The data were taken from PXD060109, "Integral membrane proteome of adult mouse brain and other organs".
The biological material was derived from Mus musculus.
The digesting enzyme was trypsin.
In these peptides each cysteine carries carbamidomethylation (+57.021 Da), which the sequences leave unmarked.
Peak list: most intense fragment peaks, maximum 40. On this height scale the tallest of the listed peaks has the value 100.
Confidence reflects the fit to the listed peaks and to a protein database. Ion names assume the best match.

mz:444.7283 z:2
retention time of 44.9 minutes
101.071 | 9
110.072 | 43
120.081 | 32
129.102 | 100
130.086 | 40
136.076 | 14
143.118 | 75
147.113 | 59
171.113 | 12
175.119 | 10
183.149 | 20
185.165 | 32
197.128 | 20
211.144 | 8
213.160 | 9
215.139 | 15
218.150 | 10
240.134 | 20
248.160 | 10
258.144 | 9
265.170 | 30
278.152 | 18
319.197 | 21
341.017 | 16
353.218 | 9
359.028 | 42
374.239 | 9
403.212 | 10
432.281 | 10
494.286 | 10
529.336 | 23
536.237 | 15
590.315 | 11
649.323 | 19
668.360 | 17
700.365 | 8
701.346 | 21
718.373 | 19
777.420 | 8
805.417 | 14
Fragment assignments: y1+ +K at 147.113, y2+ +M at 278.152, y4+ +EE at 536.237, y5+ +L at 649.323, y6+ +K at 777.420, b2+ +[-17.0265]-QK at 240.134, b3+ +L at 353.218, y1-H2O+ at 129.102, y1-NH3+ at 130.086, Q immonium at 101.071
Assignment: [-17.0265]-QKLEEMK 99%
Modified residues: cyclisation to pyroglutamate on the N-terminus
Elemental formula: C38H65N9O13S
Calculated mass: 887.4423 Da
Precursor error: -0.2 ppm
Bonds covered: 5 of 6
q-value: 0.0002
Protein match: Antigen peptide transporter 1 (Tap1, P21958)
Protein's organism: Mus musculus
Observed mass: 887.442 Da
Residues whose order the peaks leave open: none